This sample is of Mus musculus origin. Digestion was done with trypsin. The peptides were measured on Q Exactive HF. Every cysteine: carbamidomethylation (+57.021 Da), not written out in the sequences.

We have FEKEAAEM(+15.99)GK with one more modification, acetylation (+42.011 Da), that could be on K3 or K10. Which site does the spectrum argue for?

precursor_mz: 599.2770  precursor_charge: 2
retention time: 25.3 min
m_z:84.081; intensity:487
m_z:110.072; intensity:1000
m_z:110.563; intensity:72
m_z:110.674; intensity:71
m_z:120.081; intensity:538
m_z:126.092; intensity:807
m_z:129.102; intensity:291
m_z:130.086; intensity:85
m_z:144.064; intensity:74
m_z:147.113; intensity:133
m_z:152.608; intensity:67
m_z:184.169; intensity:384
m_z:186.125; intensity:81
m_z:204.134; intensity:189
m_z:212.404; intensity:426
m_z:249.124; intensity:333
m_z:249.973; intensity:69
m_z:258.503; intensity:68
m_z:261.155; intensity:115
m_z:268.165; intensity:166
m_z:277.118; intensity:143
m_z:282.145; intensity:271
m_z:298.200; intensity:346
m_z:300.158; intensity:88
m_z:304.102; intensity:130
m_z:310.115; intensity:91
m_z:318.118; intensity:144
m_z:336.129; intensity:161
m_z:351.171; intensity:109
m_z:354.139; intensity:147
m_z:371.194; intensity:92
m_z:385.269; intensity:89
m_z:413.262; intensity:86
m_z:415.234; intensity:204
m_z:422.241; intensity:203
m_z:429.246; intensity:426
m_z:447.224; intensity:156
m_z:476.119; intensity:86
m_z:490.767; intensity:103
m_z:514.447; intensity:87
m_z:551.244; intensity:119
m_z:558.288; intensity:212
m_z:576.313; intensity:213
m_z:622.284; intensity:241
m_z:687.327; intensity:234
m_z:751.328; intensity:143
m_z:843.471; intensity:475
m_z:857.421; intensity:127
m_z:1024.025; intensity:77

y2+ at 204.134, b3+ at 447.224 and y6+ at 622.284 will fit K3 but will not fit K10. The site is K3: FEK(+42.01)EAAEM(+15.99)GK.

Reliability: 99%
Assignments:
126.092 → imm. K(ac)-NH3
120.081 → imm. F
84.081 → imm. K-NH3
249.124 → a2+
129.102 → y1-H2O+
622.284 → y6+
687.327 → y7-CH4SO+
558.288 → y6-CH4SO+
204.134 → y2+
447.224 → b3+
277.118 → b2+
751.328 → y7+
147.113 → y1+
551.244 → y5+
351.171 → y3+
371.194 → internal K(+42.01)EA
130.086 → y1-NH3+
186.125 → y2-H2O+